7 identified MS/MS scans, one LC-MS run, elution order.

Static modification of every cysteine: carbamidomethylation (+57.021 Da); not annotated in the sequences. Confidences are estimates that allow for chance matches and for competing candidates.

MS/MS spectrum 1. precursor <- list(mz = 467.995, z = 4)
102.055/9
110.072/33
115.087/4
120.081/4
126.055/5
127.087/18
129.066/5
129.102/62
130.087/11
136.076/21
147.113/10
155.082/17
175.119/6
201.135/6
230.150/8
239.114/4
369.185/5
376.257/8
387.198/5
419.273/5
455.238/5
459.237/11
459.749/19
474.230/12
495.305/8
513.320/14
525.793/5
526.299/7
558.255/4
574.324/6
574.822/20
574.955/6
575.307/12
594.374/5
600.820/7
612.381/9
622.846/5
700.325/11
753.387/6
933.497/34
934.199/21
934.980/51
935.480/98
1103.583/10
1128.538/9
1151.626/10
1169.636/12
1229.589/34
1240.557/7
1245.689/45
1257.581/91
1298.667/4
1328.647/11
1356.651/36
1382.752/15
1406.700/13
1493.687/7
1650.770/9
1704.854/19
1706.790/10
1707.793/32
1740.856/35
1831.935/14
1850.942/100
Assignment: RETSPEQRGSEVHTKK
Probability: 99%
Modifications: none
From protein: Desmin (Des, P31001)
Location: 428-443
Species: Mus musculus
Observed mass: 1867.951 Da
Marked peaks: [(935.480, "precursor++ isotope"), (1257.581, "b11"), (129.102, "y1-H2O"), (934.980, "precursor++"), (1356.651, "b12"), (1229.589, "a11"), (110.072, "imm(H)"), (1704.854, "b15-H2O"), (474.230, "b4"), (1169.636, "y10"), (130.087, "y1-NH3"), (700.325, "b6"), (1328.647, "a12"), (147.113, "y1"), (1151.626, "y10-H2O"), (612.381, "y5"), (102.055, "imm(E)"), (1128.538, "b10"), (495.305, "y4-H2O"), (376.257, "y3"), (1240.557, "b11-NH3"), (574.955, "b15+++"), (387.198, "b3"), (594.374, "y5-H2O"), (369.185, "b3-H2O")]

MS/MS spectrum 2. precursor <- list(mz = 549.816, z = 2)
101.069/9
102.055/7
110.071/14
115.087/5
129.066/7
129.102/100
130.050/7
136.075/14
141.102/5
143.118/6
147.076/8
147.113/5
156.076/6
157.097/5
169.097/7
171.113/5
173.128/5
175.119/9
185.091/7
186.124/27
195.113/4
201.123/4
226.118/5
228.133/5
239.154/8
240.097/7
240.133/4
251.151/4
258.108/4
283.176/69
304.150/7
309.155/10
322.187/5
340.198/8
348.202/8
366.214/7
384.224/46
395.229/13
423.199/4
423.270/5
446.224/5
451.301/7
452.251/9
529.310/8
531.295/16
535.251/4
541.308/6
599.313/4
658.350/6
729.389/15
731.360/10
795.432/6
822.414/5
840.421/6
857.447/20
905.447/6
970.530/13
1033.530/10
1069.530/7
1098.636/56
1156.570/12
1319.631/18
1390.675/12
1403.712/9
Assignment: KLQAEGLSPR
Probability: 90%
Modifications: none
From protein: Carbonyl reductase [NADPH] 1 (Cbr1, P48758)
Location: 49-58
Species: Mus musculus
Observed mass: 1097.617 Da
Marked peaks: [(857.447, "y8"), (729.389, "y7"), (970.530, "y9"), (175.119, "y1"), (529.310, "y5"), (102.055, "imm(E)"), (541.308, "precursor-NH3++"), (658.350, "y6"), (840.421, "y8-NH3"), (423.270, "b4-H2O")]

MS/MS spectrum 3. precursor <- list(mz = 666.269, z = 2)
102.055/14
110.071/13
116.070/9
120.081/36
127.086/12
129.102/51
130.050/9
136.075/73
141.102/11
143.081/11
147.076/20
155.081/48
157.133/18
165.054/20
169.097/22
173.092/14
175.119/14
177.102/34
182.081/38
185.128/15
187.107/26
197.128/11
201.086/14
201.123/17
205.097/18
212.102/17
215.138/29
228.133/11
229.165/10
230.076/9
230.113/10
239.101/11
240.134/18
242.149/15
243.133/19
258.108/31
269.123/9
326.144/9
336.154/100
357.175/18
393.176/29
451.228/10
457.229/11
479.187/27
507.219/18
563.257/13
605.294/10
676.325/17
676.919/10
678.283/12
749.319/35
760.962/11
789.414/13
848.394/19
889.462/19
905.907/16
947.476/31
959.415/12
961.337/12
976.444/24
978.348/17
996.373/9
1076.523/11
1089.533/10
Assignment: GFGGDGGNYGGGPGY
Probability: 90%
Modifications: none
Observed mass: 1330.523 Da
Marked peaks: [(336.154, "y3"), (136.075, "imm(Y)"), (182.081, "y1"), (120.081, "imm(F)"), (177.102, "a2"), (393.176, "y4"), (205.097, "b2"), (507.219, "y6"), (212.102, "GGP internal"), (239.101, "y2"), (230.076, "GGD internal"), (269.123, "GGGP internal"), (996.373, "b12")]

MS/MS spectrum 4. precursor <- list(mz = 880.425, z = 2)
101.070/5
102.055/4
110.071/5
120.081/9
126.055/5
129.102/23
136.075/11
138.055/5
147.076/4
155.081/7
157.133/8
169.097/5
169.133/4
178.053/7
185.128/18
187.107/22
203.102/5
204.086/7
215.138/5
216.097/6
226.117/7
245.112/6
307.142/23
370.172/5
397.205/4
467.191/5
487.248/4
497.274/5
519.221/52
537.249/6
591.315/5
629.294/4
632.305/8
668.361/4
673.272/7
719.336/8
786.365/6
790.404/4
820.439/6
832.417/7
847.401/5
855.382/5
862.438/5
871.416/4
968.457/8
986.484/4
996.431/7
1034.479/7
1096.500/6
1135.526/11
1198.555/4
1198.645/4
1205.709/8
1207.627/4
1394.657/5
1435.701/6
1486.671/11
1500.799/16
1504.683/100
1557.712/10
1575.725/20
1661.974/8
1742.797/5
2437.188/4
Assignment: ALAPGSQTSDLSLPDCK
Probability: 90%
Modifications: only the fixed ones
Observed mass: 1758.835 Da
Marked peaks: [(1504.683, "y14"), (519.221, "y4"), (307.142, "y2"), (129.102, "y1-H2O"), (1575.725, "y15"), (185.128, "b2"), (1486.671, "y14-H2O"), (1135.526, "y10"), (1557.712, "y15-H2O"), (719.336, "y6"), (157.133, "a2"), (632.305, "y5"), (226.117, "APG internal"), (832.417, "y7"), (155.081, "PG internal"), (1034.479, "y9"), (1435.701, "b15-H2O"), (216.097, "SQ internal"), (169.097, "AP internal"), (101.070, "imm(Q)"), (370.172, "PGSQ internal"), (497.274, "b6"), (871.416, "precursor-H2O++")]

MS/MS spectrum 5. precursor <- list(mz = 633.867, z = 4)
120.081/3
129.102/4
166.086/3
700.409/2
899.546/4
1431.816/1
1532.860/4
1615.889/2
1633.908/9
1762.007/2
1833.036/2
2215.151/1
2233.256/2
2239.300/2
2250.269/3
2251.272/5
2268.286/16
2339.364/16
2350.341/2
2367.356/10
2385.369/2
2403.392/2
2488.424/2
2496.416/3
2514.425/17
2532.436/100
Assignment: [Acetyl]-SSKRAKAKTTKKRPQRATSNVF
Probability: 90%
Modifications: acetylation on the N-terminus
From protein: Myosin regulatory light polypeptide 9 (Myl9, Q9CQ19)
Location: 2-23
Species: Mus musculus
Observed mass: 2531.439 Da
Marked peaks: [(2532.436, "precursor"), (2268.286, "b20"), (2339.364, "a21"), (2367.356, "b21"), (1633.908, "y14"), (2251.272, "b20-NH3"), (1532.860, "y13"), (899.546, "b8"), (120.081, "imm(F)"), (166.086, "y1"), (2250.269, "b20-H2O"), (2385.369, "y21-H2O"), (2403.392, "y21"), (1762.007, "y15"), (700.409, "b6"), (1615.889, "y14-H2O"), (1833.036, "y16"), (2350.341, "b21-NH3"), (1431.816, "y12")]

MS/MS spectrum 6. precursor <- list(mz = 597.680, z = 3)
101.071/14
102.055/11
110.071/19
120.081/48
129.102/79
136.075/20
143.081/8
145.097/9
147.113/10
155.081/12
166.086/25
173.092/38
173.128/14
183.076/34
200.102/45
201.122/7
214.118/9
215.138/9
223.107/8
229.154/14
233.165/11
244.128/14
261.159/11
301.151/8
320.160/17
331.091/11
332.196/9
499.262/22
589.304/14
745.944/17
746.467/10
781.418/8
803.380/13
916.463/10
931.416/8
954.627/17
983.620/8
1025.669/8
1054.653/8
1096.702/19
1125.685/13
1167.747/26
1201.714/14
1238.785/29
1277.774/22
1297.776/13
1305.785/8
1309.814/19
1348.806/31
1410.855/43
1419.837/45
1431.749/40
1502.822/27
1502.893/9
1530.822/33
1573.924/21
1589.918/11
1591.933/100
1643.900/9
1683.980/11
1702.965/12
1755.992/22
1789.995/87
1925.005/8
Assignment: AQTAAAAAPRIKKFAIY
Probability: 90%
Modifications: none
From protein: Succinate dehydrogenase [ubiquinone] iron-sulfur subunit, mitochondrial (Sdhb, Q9CQA3)
Location: 31-47
Species: Mus musculus
Observed mass: 1790.018 Da
Marked peaks: [(1591.933, "y15"), (120.081, "imm(F)"), (1419.837, "y13"), (200.102, "b2"), (183.076, "b2-NH3"), (1348.806, "y12"), (1277.774, "y11"), (1573.924, "y15-H2O"), (136.075, "imm(Y)"), (745.944, "y14++"), (244.128, "TAA internal"), (101.071, "imm(Q)"), (1702.965, "y16-NH3"), (332.196, "FAI internal"), (214.118, "AAA internal"), (301.151, "b3")]

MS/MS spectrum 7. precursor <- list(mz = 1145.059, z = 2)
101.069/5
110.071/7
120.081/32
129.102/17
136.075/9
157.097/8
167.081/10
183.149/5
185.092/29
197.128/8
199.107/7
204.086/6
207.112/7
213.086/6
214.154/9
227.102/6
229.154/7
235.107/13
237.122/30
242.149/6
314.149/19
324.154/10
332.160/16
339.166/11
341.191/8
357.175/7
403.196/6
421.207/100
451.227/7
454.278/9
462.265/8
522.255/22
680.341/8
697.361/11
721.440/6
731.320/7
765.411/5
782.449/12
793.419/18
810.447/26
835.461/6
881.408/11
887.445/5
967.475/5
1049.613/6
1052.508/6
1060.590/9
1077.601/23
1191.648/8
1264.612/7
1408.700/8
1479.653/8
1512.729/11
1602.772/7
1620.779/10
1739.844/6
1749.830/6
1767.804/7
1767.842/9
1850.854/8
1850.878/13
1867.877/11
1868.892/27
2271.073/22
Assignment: QLDPSRLPGINCGPDFTPSFA
Probability: 90%
Modifications: only the fixed ones
From protein: Eukaryotic translation initiation factor 4 gamma 1 (Eif4g1, Q6NZJ6)
Location: 655-675
Species: Mus musculus
Observed mass: 2288.103 Da
Marked peaks: [(421.207, "y4"), (120.081, "imm(F)"), (237.122, "y2"), (185.092, "PS internal"), (1868.892, "b17"), (810.447, "b7"), (1077.601, "b10"), (522.255, "y5"), (314.149, "PSF-H2O internal"), (793.419, "b7-NH3"), (332.160, "PSF internal"), (1850.878, "b17-H2O"), (235.107, "SF internal"), (782.449, "a7"), (339.166, "b3-H2O"), (697.361, "b6"), (881.408, "y8"), (1620.779, "b15"), (167.081, "PS-H2O internal"), (324.154, "y3"), (214.154, "a2"), (1767.842, "b16"), (454.278, "PSRL internal"), (157.097, "PS-CO internal"), (1479.653, "y14"), (1408.700, "b13"), (1191.648, "b11"), (680.341, "b6-NH3"), (341.191, "PSR internal"), (207.112, "SF-CO internal"), (199.107, "TP internal"), (357.175, "b3"), (1602.772, "b15-H2O"), (1049.613, "a10"), (1739.844, "a16"), (403.196, "y4-H2O"), (1749.830, "b16-H2O"), (213.086, "DP internal"), (242.149, "b2"), (101.069, "a1")]

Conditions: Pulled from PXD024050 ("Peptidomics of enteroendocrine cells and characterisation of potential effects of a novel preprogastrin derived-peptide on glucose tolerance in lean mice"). organism=Mus musculus. The spectra come from peptides that were not subjected to protease digestion. Mass spectrometer used: Q Exactive.